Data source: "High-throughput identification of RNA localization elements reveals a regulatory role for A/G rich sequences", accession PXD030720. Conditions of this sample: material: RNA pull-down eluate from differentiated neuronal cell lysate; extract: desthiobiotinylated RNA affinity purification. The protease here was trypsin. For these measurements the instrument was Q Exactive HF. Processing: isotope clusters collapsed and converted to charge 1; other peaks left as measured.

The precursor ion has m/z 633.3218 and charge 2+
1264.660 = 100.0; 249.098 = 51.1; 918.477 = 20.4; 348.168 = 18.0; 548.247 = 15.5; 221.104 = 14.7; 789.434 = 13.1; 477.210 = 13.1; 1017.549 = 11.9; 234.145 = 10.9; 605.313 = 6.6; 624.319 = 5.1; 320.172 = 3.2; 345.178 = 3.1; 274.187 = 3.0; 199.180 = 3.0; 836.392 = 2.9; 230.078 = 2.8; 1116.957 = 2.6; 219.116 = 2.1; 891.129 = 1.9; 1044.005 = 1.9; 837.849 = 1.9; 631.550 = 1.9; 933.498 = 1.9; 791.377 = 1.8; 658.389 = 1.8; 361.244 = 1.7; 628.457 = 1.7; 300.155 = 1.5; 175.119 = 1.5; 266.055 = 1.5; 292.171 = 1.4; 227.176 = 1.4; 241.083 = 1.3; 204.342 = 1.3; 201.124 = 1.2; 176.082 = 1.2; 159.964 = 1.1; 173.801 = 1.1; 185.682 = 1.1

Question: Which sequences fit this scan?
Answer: [Gln->pyro-Glu]-QHVEAIELESK
Chance of being right: 99%

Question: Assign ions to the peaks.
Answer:
y2: 234.145
y5: 605.313
y7: 789.434
y8: 918.477
y9: 1017.549
b2: 249.098
b3: 348.168
b4: 477.210
b5: 548.247
y3-H2O: 345.178
a2: 221.104
a3: 320.172
precursor-H2O++: 624.319
int. VEA: 300.155

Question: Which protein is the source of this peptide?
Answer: Kinectin (Ktn1, Q61595), residues 1039 to 1049; number of other genes with the same peptide: 1.

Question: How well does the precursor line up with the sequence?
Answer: The expected m/z is 633.3222, making the error -0.7 ppm.